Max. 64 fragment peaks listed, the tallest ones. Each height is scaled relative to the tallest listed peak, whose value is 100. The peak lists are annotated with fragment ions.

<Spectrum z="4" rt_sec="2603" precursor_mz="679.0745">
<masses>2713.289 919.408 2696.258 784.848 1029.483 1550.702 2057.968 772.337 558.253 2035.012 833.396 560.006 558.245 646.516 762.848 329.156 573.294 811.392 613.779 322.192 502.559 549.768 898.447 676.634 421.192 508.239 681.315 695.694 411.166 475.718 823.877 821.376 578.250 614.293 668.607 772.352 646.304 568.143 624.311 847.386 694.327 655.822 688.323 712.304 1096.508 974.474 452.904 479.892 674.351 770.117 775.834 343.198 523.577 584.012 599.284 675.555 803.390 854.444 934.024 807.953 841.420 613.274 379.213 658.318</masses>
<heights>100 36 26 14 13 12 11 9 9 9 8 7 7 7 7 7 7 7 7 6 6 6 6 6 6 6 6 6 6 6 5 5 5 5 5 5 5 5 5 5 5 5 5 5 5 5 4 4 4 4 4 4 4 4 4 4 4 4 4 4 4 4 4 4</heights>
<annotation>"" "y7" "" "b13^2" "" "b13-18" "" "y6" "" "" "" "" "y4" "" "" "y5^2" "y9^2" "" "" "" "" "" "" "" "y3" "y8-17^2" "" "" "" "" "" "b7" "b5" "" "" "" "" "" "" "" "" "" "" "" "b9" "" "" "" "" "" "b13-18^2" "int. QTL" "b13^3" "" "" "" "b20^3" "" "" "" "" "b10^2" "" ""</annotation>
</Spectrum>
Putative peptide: [-17.0265]-QSIEHDKQFENQTLIFDVHDMR - 0.99
Mods: cyclisation to pyroglutamate on the N-terminus | Calculated mass: 2712.2602 Da | Error: +3.2 ppm | Backbone bonds with an ion: 11 of 21 | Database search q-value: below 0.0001 | Order not fixed by the main ion series: Q1-H5, D6-K7, Q8-F9, N11-T13, M21-R22

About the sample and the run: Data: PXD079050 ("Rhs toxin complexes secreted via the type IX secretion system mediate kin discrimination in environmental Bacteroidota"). The sample was obtained from Chryseobacterium nematophagum. Conditions of this sample: material: culture supernatant (secreted proteins); time: overnight culture; extract: TCA precipitation. Cleavage enzyme: trypsin. These spectra were measured on timsTOF HT.